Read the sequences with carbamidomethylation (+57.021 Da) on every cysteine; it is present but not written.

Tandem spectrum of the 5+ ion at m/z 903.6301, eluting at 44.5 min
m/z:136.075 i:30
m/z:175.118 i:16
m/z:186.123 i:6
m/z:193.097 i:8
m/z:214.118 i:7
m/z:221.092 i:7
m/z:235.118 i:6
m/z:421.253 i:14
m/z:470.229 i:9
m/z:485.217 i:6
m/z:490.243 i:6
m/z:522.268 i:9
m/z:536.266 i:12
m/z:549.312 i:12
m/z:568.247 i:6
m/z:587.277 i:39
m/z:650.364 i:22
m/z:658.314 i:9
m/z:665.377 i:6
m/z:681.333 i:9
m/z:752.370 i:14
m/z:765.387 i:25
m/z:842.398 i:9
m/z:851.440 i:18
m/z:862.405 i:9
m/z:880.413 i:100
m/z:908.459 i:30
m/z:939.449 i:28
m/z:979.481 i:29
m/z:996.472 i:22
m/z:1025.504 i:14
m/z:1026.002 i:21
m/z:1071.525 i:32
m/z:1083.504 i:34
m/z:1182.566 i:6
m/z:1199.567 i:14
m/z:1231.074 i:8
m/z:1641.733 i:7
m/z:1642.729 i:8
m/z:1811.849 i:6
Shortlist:
  (+43.01)-TWACSHSMKYFFTSVSRPGRGEPRFISVGYVDDTQFVR (60%)
Observed mass: 4513.114 Da
Fragment ions: 136.08 imm. Y, 175.12 y1, 193.10 internal GY-CO, 221.09 internal GY, 421.25 y3, 490.24 y8++, 549.31 y4, 650.36 y5, 765.39 y6, 862.41 y7-H2O, 880.41 y7, 979.48 y8, 1199.57 y10

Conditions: This sample is of Homo sapiens origin. The fragments were produced by HCD.